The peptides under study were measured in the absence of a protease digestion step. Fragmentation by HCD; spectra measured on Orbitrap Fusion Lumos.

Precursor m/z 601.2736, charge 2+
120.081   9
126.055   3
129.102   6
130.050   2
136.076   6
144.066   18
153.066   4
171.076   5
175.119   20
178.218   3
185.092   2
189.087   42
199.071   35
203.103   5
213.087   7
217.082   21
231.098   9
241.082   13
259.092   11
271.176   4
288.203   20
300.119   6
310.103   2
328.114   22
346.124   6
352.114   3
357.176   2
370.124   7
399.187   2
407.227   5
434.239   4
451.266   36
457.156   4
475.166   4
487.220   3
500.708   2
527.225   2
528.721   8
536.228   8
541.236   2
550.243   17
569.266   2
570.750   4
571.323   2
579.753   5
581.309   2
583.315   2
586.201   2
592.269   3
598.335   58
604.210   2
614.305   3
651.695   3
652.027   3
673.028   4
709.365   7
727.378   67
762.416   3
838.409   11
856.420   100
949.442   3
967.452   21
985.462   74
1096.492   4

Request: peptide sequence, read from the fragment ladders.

The precursor's neutral mass is 1200.533 Da, given m/z 601.2736 and charge 2+.

y-ion ladder, read starting at the C-terminus, from H2O plus a proton (19.018):
y1 175.119: +156.101 = R
y2 288.203: +113.084 = L/I
y3 451.266: +163.063 = Y
y4 598.335: +147.069 = F
y5 727.378: +129.043 = E
y6 856.420: +129.042 = E
y7 985.462: +129.042 = E
What is left from the last y ion to MH+: 216.08 = a gap consistent with C + L/I, or D + T, or E + S

b series, N-terminal residue first, counted from a proton (1.007):
b2 217.082: +216.075 = a gap consistent with C + L/I, or D + T, or E + S
b3 346.124: +129.042 = E
b4 475.166: +129.042 = E
b5 604.210: +129.044 = E

So far the sequence reads (216.075 Da)EEEFYLR, with masses in place of the unread parts. Leu and Ile weigh the same, so both are written L.

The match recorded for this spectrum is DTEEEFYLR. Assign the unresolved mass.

DT weighs 216.075, for the gap of 216.075.
Its calculated mass is 1200.530 Da, and the precursor gives 1200.533.

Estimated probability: 99%
Peak labels:
* 120.081 = immonium F
* 136.076 = immonium Y
* 175.119 = y1
* 189.087 = a2
* 199.071 = b2-H2O
* 203.103 = int(TE-CO)
* 213.087 = int(TE-H2O)
* 217.082 = b2
* 231.098 = int(TE)
* 241.082 = int(EE-H2O)
* 259.092 = int(EE)
* 271.176 = y2-NH3
* 288.203 = y2
* 328.114 = b3-H2O
* 346.124 = b3
* 434.239 = y3-NH3
* 451.266 = y3
* 457.156 = b4-H2O
* 475.166 = b4
* 581.309 = y4-NH3
* 586.201 = b5-H2O
* 592.269 = precursor-H2O++
* 598.335 = y4
* 604.210 = b5
* 709.365 = y5-H2O
* 727.378 = y5
* 838.409 = y6-H2O
* 856.420 = y6
* 967.452 = y7-H2O
* 985.462 = y7